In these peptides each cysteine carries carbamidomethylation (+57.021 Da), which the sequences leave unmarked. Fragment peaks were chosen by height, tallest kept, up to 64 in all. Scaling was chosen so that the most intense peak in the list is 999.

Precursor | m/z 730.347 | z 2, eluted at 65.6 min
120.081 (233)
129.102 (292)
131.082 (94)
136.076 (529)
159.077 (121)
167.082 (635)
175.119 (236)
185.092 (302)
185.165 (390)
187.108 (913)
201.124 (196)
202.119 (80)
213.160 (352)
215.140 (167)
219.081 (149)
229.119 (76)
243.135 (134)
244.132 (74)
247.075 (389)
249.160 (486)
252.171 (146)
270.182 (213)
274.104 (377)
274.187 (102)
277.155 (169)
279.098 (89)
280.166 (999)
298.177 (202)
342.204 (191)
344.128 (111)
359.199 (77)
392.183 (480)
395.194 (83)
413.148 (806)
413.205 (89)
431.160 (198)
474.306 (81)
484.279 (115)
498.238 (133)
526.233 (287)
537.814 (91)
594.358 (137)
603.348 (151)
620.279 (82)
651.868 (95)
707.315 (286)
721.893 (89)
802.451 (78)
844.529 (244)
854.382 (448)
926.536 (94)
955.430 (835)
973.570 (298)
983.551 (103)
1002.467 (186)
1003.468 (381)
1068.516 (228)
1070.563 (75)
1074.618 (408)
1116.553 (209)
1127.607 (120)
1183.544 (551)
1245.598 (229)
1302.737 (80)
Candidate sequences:
1. LYDITFSCTSPR 99%
Modified residues: only the fixed ones | Formula: C64H98N16O21S | Calculated mass: 1458.6813 Da | Bonds covered: 7 of 11 | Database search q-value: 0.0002 | Protein: histidine kinase (Ferpe_1328, H9UD12) | Location: 396-407 | Species: Fervidobacterium pennivorans | Observed mass: 1458.679 Da
Peak assignments:
120.081 (233) "F immonium"
129.102 (292) "none"
131.082 (94) "none"
136.076 (529) "Y immonium"
159.077 (121) "none"
167.082 (635) "none"
175.119 (236) "y1"
185.092 (302) "none"
185.165 (390) "none"
187.108 (913) "none"
201.124 (196) "none"
202.119 (80) "none"
213.160 (352) "none"
215.140 (167) "none"
219.081 (149) "none"
229.119 (76) "none"
243.135 (134) "none"
244.132 (74) "none"
247.075 (389) "none"
249.160 (486) "a2"
252.171 (146) "none"
270.182 (213) "none"
274.104 (377) "none"
274.187 (102) "none"
277.155 (169) "b2"
279.098 (89) "none"
280.166 (999) "none"
298.177 (202) "none"
342.204 (191) "none"
344.128 (111) "none"
359.199 (77) "none"
392.183 (480) "b3"
395.194 (83) "none"
413.148 (806) "none"
413.205 (89) "none"
431.160 (198) "none"
474.306 (81) "none"
484.279 (115) "none"
498.238 (133) "none"
526.233 (287) "none"
537.814 (91) "none"
594.358 (137) "none"
603.348 (151) "none"
620.279 (82) "y5"
651.868 (95) "none"
707.315 (286) "y6"
721.893 (89) "none"
802.451 (78) "none"
844.529 (244) "none"
854.382 (448) "y7"
926.536 (94) "none"
955.430 (835) "y8"
973.570 (298) "none"
983.551 (103) "none"
1002.467 (186) "none"
1003.468 (381) "none"
1068.516 (228) "y9"
1070.563 (75) "none"
1074.618 (408) "none"
1116.553 (209) "none"
1127.607 (120) "none"
1183.544 (551) "y10"
1245.598 (229) "none"
1302.737 (80) "none"

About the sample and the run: Organism: Fervidobacterium pennivorans DSM 9078. Sample conditions: strain: DSM 9078; genome: CP003260. Proteolysis: trypsin. Measurements were performed with Orbitrap Exploris 480 as the instrument.